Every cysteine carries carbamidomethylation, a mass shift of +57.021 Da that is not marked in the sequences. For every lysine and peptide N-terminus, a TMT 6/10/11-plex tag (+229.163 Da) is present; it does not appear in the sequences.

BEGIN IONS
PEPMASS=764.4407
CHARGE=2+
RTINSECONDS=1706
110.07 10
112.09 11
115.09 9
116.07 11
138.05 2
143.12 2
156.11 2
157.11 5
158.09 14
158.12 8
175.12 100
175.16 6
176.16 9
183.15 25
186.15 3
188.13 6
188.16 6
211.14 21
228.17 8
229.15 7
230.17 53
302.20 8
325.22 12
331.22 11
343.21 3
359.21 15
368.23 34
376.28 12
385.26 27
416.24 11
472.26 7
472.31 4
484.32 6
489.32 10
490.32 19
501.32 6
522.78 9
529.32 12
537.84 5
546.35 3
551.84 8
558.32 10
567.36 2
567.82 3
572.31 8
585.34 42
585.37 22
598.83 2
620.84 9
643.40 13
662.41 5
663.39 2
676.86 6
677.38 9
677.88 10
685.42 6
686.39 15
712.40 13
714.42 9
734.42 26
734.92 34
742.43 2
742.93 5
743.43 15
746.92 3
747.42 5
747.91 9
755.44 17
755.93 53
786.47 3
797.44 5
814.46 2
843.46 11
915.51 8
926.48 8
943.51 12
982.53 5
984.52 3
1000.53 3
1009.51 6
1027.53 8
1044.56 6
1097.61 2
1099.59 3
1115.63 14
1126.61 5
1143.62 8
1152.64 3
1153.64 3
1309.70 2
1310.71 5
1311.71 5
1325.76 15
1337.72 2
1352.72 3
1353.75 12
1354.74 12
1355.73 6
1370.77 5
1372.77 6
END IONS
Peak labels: [(175.12, "y1"), (385.26, "y3"), (484.32, "y4"), (585.37, "y5"), (714.42, "y6"), (843.46, "y7"), (585.34, "y10++"), (359.21, "b1"), (416.24, "b2"), (529.32, "b3"), (685.42, "b4"), (814.46, "b5"), (943.51, "b6"), (472.26, "b6++"), (1044.56, "b7"), (522.78, "b7++"), (1143.62, "b8"), (572.31, "b8++"), (620.84, "b9++"), (1353.75, "b10"), (677.38, "b10++"), (157.11, "y1-H2O"), (158.09, "y1-NH3"), (368.23, "y3-NH3"), (567.36, "y5-H2O"), (982.53, "y8-NH3"), (1152.64, "y10-NH3"), (797.44, "b5-NH3"), (926.48, "b6-NH3"), (1027.53, "b7-NH3"), (1126.61, "b8-NH3"), (331.22, "a1"), (501.32, "a3"), (786.47, "a5"), (915.51, "a6"), (1115.63, "a8"), (1325.76, "a10"), (755.44, "precursor-H2O++"), (755.93, "precursor-NH3++"), (183.15, "int. PL-CO"), (211.14, "int. PL"), (112.09, "imm. R-NH3"), (230.17, "tag ion"), (677.88, "b10++ isotope"), (1354.74, "b10 isotope")]
Proposed sequence: EGIREETVPLR
Conf.: 0.99
Modified residues: only the fixed ones
Molecular formula: C63[13C]4H115N18[15N]O21
Calculated monoisotopic mass: 1526.8619 Da
Explained intensity: 63%
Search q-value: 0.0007
Protein's organism: Mus musculus
Order not shown by the fragments: none

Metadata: Taxonomy: Mus musculus. Sample details: strain: C57BL/6 background; material: tibialis anterior muscle; health: mixed: healthy and Duchenne muscular dystrophy models; time: 16 weeks of age; multiplexed genotypes: wild type, mdx, mdx52 (3 mice each); fraction: IEF fraction 62. The digestion used trypsin. The fragmentation method was HCD, and the measurements were made on Q Exactive.